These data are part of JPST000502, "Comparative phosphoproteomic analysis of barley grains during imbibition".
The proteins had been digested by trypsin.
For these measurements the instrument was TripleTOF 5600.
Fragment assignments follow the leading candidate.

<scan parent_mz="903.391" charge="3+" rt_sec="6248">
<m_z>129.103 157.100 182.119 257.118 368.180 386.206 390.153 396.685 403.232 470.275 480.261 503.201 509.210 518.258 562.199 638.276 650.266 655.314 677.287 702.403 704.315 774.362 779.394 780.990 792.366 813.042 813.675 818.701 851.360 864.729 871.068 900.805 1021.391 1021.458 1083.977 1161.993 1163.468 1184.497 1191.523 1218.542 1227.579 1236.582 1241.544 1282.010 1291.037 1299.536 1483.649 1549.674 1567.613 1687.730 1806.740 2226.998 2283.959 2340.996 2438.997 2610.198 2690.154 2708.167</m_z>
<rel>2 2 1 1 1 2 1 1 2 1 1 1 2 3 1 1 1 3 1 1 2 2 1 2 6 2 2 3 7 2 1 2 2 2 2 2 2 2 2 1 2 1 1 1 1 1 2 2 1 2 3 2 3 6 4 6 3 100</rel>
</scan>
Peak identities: 403.23 [y3], 518.26 [y4], 655.31 [y5], 792.37 [y6], 396.69 [y6++], 1021.46 [y9], 1184.50 [y10], 1241.54 [y11], 1483.65 [y14], 1806.74 [y16], 2439.00 [y24], 813.68 [y24+++], 851.36 [y25+++], 157.10 [b2], 1687.73 [b18], 386.21 [y3-NH3], 774.36 [y6-H2O], 2227.00 [y22-H3PO4], 2283.96 [y23-H3PO4], 2341.00 [y24-H3PO4], 480.26 [b7-H2O], 129.10 [a2], 2708.17 [precursor], 390.15 [internal DHH], 509.21 [internal HDQQ]
Likeliest peptide: GVLGGGGAFADRS(+79.97)GQGGYGGDHHDQQK [95%]
Formula: C109H163N38O42P | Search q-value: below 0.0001 | Precursor neutral mass: 2707.151 Da